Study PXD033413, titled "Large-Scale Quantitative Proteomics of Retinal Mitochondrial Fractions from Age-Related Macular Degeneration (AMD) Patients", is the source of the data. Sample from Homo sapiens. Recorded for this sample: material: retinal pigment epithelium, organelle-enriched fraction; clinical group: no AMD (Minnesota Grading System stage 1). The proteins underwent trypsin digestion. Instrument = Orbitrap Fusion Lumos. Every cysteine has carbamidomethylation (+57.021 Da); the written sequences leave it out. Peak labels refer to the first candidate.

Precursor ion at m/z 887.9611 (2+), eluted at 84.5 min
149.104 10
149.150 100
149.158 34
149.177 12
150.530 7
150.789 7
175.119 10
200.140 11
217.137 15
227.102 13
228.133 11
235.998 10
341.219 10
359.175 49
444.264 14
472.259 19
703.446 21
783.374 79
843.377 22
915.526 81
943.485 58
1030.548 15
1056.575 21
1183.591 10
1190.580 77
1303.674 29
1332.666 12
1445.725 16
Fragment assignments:
m/z 175.12: y1
m/z 703.45: y6
m/z 915.53: y8
m/z 1030.55: y9
m/z 1190.58: y10
m/z 1303.67: y11
m/z 359.18: b3
m/z 472.26: b4
m/z 843.38: b7-NH3
m/z 217.14: a2
m/z 444.26: a4
m/z 200.14: internal-NL-CO
m/z 228.13: internal-NL
m/z 341.22: internal-NLI
Rank 1: IMNLICDPDLTKVSR [confident, 99%]
Mods: only the fixed ones
Chemical formula: C75H131N21O24S2
Share of listed intensity explained: 50%
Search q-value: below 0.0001
Species: Homo sapiens
Neutral mass: 1773.908 Da
Order taken from the database: I1-N3, P8-D9, L10-S14